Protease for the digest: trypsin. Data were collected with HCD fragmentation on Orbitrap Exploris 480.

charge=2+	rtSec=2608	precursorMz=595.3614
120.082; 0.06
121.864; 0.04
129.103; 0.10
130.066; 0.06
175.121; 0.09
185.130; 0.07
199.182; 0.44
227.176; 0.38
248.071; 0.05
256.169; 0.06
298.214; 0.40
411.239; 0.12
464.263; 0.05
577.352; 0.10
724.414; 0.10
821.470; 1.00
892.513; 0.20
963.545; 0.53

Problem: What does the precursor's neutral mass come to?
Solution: With 1.00728 as the proton mass, (m/z − 1.00728) × 2 = 1188.708 Da.

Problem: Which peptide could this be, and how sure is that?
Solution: LLAAPFIAAFR
Confidence: 0.99

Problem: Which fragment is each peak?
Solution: 120.082 imm F, 175.121 y1, 185.130 internal-LA, 199.182 a2, 227.176 b2, 256.169 internal-LAA, 298.214 b3, 411.239 y7^2, 464.263 y4, 577.352 y5, 724.414 y6, 821.470 y7, 892.513 y8, 963.545 y9

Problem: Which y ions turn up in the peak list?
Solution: y1, y4, y5, y6, y7, y8 and y9.